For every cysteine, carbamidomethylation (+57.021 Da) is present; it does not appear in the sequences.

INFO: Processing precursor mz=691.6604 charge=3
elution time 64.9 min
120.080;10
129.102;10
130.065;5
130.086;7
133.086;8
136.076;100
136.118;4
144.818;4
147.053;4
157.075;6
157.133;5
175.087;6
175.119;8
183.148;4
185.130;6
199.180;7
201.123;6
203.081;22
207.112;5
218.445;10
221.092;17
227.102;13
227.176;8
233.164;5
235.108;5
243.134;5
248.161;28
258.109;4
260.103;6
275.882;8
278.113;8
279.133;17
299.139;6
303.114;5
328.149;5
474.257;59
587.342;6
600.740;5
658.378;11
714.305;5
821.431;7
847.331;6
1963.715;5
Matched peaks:
mz,ion
136.08,immonium Y
474.26,y4
248.16,y2
227.10,int. PE
658.38,y6
129.10,y1-H2O
130.09,y1-NH3
587.34,y5
185.13,int. AI
328.15,int. PET
207.11,int. YA-CO
235.11,int. YA
714.31,b8-H2O
243.13,int. LE
157.13,int. AI-CO
258.11,int. AAD
Suggested sequence: SGDTQTAADLEYYAIPETK
Certainty: 90%
Modified residues: none
Calculated monoisotopic mass: 2071.9586 Da
Intensity explained: 57%
Bond coverage: 4 of 18
Protein match: Heat shock protein hsp98 (HSP98, A0A8H4HGN2)
Taxon: Aspergillus fumigatus
Observed mass: 2071.959 Da
Residues whose order the peaks leave open: S1-Y13, P16-E17, T18-K19

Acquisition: The sample comes from Aspergillus fumigatus CEA10. Recorded for this sample: strain: CEA10; extract: SDS buffer extract. Protease used: trypsin. Run on Q Exactive HF.